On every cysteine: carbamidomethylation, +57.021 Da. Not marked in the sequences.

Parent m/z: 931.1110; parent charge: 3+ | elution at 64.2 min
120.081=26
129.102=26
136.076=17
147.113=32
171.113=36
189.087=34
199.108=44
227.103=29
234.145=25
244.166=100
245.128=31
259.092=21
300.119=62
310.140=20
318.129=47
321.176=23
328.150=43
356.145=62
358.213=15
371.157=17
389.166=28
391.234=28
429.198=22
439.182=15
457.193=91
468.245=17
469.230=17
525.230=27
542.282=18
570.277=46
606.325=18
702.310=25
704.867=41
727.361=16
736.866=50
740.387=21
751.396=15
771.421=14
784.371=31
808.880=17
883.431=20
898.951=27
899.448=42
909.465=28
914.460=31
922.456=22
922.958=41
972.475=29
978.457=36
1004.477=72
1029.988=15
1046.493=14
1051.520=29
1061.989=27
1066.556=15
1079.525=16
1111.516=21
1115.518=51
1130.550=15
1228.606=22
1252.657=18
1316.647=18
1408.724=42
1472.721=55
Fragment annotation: 147.11 y1; 244.17 y2; 391.23 y3; 606.33 y5; 1130.55 y9; 1316.65 y11; 727.36 y12++; 1004.48 y17++; 1061.99 y18++; 1111.52 y19++; 199.11 b2; 328.15 b3; 457.19 b4; 570.28 b5; 784.37 b7; 129.10 y1-H2O; 1066.56 y9-CH4SO; 1252.66 y11-CH4SO; 972.48 y17-CH4SO++; 1029.99 y18-CH4SO++; 1079.53 y19-CH4SO++; 310.14 b3-H2O; 439.18 b4-H2O; 171.11 a2; 429.20 a4; 542.28 a5; 356.15 internal-PEE; 469.23 internal-PEEI; 120.08 imm F; 136.08 imm Y
Sequences that fit:
#1 TPEEIVDPNVDEHSVM[Oxidation]TYLSQFPK, 99%
Modifications: oxidation on M16
Elemental formula: C123H187N29O43S
Calculated monoisotopic mass: 2790.3058 Da
Precursor error: +1.9 ppm
Intensity explained: 48%
Backbone bonds with an ion: 13 of 23
Protein match: Filamin-A (FLNA, P21333)
Protein positions: 243-266
Observed mass: 2790.311 Da
Order not shown by the fragments: T1-P2, P8-E12, S14-V15, M16-L19, S20-Q21

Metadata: Sample organism: Homo sapiens. Sample conditions: clinical group: histologically normal; time: adult; material: natural killer cells; extract: basic reversed-phase peptide fractionation; method: basic reversed-phase fractionation, LTQ Orbitrap Elite; fraction: 02. Fragmentation mode: HCD.